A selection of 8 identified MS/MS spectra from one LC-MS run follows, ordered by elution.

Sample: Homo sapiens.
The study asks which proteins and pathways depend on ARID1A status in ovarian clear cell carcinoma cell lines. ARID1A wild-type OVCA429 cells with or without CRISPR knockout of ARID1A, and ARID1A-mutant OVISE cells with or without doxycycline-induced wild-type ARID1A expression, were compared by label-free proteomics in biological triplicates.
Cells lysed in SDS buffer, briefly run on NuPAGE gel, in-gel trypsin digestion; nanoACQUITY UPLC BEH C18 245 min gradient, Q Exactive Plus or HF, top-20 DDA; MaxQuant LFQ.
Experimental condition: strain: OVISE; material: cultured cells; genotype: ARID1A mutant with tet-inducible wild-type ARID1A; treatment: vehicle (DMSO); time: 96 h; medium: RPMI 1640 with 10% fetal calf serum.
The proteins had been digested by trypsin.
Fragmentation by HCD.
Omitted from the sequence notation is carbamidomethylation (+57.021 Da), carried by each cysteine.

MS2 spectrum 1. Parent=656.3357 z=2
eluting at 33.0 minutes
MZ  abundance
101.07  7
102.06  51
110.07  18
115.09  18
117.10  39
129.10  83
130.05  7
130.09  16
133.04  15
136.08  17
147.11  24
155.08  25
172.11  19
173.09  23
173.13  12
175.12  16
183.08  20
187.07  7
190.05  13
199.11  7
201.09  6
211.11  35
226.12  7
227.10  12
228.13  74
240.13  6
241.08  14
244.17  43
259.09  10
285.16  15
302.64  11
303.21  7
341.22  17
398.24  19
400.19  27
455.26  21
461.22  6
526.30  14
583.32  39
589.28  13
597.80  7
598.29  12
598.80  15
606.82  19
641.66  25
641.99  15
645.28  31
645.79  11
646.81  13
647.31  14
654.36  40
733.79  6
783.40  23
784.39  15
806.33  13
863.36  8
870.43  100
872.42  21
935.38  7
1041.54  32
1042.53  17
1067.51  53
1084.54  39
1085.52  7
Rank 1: VQGR[+0.9840]SEAGAGPGPK
Reliability: secure, 99%
Ions assigned:
- y10, 870.43
- y1-H2O, 129.10
- b2, 228.13
- y12-NH3, 1067.51
- imm(E), 102.06
- y2, 244.17
- y8, 654.36
- y12, 1084.54
- y7, 583.32
- b2-NH3, 211.11
- int GP, 155.08
- y1, 147.11
- int EA-CO, 173.09
- y9, 783.40
- y5, 455.26
- int EA-H2O, 183.08
- y4, 398.24
- y1-NH3, 130.09
- b3, 285.16
- y6, 526.30
- y13-NH3^2+, 598.29
- imm(Q), 101.07
- int AGP, 226.12
- y13-H2O^2+, 597.80
- int EA, 201.09

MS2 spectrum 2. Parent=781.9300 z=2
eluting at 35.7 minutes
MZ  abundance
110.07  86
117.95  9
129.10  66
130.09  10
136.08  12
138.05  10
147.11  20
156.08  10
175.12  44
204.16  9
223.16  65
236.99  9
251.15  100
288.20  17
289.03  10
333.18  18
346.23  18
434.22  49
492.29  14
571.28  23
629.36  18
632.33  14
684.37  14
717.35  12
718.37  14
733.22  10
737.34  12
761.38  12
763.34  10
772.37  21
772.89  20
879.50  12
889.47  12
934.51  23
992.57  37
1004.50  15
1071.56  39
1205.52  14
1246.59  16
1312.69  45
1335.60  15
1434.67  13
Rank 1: HLLQHHIIHTGEK
Reliability: secure, 99%
Ions assigned:
- b2, 251.15
- imm(H), 110.07
- y1-H2O, 129.10
- a2, 223.16
- y4, 434.22
- y11, 1312.69
- y9, 1071.56
- b8, 992.57
- y8, 934.51
- y5, 571.28
- y1, 147.11
- y3, 333.18
- b3-H2O, 346.23
- b5, 629.36
- b4, 492.29
- y6, 684.37
- b7, 879.50
- y1-NH3, 130.09

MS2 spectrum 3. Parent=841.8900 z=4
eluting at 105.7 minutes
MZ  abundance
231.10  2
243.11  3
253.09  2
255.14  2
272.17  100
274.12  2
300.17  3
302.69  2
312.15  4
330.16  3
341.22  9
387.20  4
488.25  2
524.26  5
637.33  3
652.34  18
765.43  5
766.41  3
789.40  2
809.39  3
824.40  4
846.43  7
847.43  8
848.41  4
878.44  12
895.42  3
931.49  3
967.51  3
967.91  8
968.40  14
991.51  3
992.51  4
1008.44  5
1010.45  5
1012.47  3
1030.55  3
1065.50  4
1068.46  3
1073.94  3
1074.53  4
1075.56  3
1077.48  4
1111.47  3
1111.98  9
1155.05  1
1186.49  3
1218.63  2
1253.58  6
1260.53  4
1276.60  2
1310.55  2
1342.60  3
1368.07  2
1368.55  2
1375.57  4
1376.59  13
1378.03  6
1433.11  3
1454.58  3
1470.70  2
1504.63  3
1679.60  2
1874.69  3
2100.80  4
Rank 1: VQIPVSRPDPEPVSDNEEDSYDEEIHDPR picked at isotope +1
Reliability: probable, 90%
Ions assigned:
- y2, 272.17
- int PVSRPD, 652.34
- y11 13C, 1376.59
- b3, 341.22
- y8, 1010.45
- y4, 524.26
- y26^3+, 1008.44
- y11, 1375.57
- y3, 387.20
- y10, 1260.53
- y20^2+, 1186.49
- y12, 1504.63
- y7, 895.42
- y5, 637.33
- b11, 1218.63
- int HD, 253.09
- y2-NH3, 255.14

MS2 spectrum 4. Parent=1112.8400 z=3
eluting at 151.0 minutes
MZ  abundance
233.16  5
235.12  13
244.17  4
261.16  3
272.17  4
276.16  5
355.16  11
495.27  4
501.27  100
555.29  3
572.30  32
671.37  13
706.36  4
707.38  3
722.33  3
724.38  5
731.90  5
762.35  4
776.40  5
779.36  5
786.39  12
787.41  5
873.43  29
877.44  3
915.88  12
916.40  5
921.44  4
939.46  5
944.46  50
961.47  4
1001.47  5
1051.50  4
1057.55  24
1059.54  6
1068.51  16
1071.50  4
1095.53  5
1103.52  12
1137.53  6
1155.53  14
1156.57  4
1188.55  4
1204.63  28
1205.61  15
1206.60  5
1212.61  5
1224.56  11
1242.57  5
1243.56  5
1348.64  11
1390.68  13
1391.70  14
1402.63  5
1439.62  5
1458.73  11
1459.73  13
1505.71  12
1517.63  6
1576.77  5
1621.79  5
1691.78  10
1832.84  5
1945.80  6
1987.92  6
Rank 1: HPLFTQSQESSCDQNADWFIASDVAPQEK picked at isotope +1
Reliability: probable, 90%
Ions assigned:
- y4, 501.27
- y9, 944.46
- y5, 572.30
- y8, 873.43
- y11, 1204.63
- y10, 1057.55
- b9, 1068.51
- b10, 1155.53
- y12, 1390.68
- y6, 671.37
- b2, 235.12
- y7, 786.39
- y13, 1505.71
- b16^2+, 915.88
- b11-H2O, 1224.56
- int PQE, 355.16
- b13, 1517.63
- b17, 1945.80
- b10-H2O, 1137.53
- b12, 1402.63
- int LF-CO, 233.16
- y14, 1576.77
- b6, 724.38
- b11, 1242.57
- y2, 276.16
- b8, 939.46
- b9-NH3, 1051.50
- b4, 495.27
- b6-H2O, 706.36
- int LF, 261.16

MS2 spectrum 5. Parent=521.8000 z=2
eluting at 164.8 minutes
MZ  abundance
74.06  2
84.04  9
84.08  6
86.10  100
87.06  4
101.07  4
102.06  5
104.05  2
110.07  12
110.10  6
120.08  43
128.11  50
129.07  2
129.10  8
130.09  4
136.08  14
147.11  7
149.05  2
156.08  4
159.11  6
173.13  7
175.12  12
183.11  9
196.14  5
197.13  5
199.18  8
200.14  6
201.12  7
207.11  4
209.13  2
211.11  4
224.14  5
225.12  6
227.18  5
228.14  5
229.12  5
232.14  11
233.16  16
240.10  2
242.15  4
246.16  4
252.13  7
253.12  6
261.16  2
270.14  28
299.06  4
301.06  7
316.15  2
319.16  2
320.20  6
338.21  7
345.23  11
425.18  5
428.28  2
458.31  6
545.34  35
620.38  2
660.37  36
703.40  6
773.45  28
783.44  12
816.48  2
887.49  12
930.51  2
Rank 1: [+42.0106]-LNLDSIIGR
Reliability: secure, 99%
Ions assigned:
- imm(L/I), 86.10
- a1, 128.11
- y6, 660.37
- y5, 545.34
- y7, 773.45
- b2, 270.14
- y8, 887.49
- y1, 175.12
- y3, 345.23
- y2, 232.14
- int SI-H2O, 183.11
- int II-CO, 199.18
- int SI, 201.12
- b2-H2O, 252.13
- int SI-CO, 173.13
- int NL-CO, 200.14
- b2-NH3, 253.12
- y4, 458.31
- int NL, 228.14
- int II, 227.18
- int LD, 229.12
- imm(N), 87.06
- a2, 242.15
- int LDS, 316.15

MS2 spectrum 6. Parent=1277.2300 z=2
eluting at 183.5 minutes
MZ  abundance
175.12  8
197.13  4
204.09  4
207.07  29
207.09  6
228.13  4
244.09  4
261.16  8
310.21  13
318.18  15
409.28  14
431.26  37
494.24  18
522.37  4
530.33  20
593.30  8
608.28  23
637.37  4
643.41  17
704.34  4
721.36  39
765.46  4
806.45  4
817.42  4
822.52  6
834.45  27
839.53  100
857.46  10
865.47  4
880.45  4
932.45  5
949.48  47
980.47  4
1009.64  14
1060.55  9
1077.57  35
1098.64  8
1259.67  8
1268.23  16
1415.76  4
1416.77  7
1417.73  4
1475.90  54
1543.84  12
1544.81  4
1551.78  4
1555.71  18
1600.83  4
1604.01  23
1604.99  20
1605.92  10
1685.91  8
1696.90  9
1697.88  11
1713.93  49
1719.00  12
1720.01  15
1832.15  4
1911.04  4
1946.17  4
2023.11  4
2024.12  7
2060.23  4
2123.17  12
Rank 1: NELHNLLDKPQLQGIPVLVLGNK picked at isotope +1
Reliability: probable, 90%
Ions assigned:
- y8, 839.53
- y14, 1475.90
- b15, 1713.93
- b8, 949.48
- b6, 721.36
- y4, 431.26
- b9, 1077.57
- b7, 834.45
- b5, 608.28
- y15, 1604.01
- y5, 530.33
- b4, 494.24
- y6, 643.41
- prec-NH3^2+, 1268.23
- y16 13C, 1720.01
- y3, 318.18
- int PVLV, 409.28
- y10, 1009.64
- int IPV, 310.21
- b13, 1543.84
- y16, 1719.00
- b15^2+, 857.46
- b9-NH3, 1060.55
- b15-NH3, 1696.90
- y20^2+, 1098.64
- y2, 261.16
- b18 13C, 2024.12
- b12 13C, 1416.77
- y8-NH3, 822.52
- b8-NH3, 932.45
- int PVLVL, 522.37
- b18, 2023.11
- b7-NH3, 817.42
- a7, 806.45
- int PV, 197.13
- int PQLQGI, 637.37
- b2, 244.09
- b6-NH3, 704.34
- b14, 1600.83
- b12, 1415.76
- int NL, 228.13

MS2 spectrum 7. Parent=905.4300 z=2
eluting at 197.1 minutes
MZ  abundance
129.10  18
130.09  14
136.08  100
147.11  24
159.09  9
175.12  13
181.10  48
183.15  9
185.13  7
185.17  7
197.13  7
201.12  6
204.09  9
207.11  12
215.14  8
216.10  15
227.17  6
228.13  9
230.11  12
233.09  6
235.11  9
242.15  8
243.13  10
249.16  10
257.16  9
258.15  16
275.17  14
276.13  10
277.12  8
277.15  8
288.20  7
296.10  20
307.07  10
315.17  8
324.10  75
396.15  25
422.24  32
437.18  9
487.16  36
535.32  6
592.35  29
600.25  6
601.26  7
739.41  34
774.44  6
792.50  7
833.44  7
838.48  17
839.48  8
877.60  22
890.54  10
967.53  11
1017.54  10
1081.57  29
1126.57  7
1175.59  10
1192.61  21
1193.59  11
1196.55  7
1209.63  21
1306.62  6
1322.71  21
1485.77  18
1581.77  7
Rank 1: YCYLQNEVFGLFQK picked at isotope +1
Reliability: probable, 90%
Ions assigned:
- imm(Y), 136.08
- b2, 324.10
- b3, 487.16
- y6, 739.41
- y3, 422.24
- y9, 1081.57
- y5, 592.35
- y1, 147.11
- y10, 1209.63
- y11, 1322.71
- y10-NH3, 1192.61
- a2, 296.10
- y12, 1485.77
- y1-H2O, 129.10
- y7, 838.48
- y2-NH3, 258.15
- y2, 275.17
- y1-NH3, 130.09
- y8, 967.53
- int YL-CO, 249.16
- int FQ, 276.13
- y2-H2O, 257.16
- int CYL, 437.18
- int LQ, 242.15
- int YL, 277.15
- b4 13C, 601.26
- y4, 535.32
- b4, 600.25

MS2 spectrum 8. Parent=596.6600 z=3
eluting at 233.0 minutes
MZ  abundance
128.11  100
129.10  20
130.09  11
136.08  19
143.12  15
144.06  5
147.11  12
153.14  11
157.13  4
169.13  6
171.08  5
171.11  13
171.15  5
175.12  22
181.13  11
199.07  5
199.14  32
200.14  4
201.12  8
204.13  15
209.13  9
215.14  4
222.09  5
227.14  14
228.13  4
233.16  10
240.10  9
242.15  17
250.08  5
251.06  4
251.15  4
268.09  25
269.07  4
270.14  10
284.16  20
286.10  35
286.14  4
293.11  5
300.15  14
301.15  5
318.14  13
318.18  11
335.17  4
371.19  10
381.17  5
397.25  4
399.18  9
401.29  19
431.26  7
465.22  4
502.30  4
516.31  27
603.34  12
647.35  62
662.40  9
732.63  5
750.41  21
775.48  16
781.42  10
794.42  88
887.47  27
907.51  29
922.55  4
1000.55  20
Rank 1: [+42.0106]-LAGLEYVLHFTALNGK
Reliability: secure, 99%
Ions assigned:
- a1, 128.11
- a2, 199.14
- y8, 887.47
- y7, 750.41
- b3, 284.16
- y1-H2O, 129.10
- y9, 1000.55
- imm(Y), 136.08
- int AGL, 242.15
- y2, 204.13
- b2, 227.14
- int GLE, 300.15
- y1, 147.11
- y6, 603.34
- y3, 318.18
- y1-NH3, 130.09
- y14^2+, 781.42
- int AGLE, 371.19
- b2-H2O, 209.13
- y4, 431.26
- y3-NH3, 301.15
- y5, 502.30
- b4, 397.25